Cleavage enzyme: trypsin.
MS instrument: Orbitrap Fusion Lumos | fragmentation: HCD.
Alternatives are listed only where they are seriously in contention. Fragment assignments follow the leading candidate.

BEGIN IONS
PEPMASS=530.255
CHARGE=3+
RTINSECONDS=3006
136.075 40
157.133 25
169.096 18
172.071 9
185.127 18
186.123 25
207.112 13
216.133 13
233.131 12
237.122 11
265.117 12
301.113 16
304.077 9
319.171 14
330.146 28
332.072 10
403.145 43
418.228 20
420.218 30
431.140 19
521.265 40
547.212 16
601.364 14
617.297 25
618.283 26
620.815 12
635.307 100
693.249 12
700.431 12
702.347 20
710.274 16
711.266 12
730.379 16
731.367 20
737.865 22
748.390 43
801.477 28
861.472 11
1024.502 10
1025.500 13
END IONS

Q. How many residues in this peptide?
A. Its length is 14 residues.

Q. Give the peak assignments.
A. 319.171 y3 +SGR; 420.218 y4 +T; 521.265 y5 +T; 635.307 y6 +N; 748.390 y7 +I; 861.472 y8 +I; 737.865 y13^2+; 172.071 b2 +NG; 301.113 b3 +E; 617.297 y6-H2O; 618.283 y6-NH3; 730.379 y7-H2O; 731.367 y7-NH3; 547.212 b5-H2O; 710.274 b6-H2O; 237.122 internal-YT-CO; 265.117 internal-YT; 136.075 imm. Y

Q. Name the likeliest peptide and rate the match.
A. NGEYTYIINTTSGR
ID confidence: near certain, 99%

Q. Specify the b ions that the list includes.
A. b2 and b3.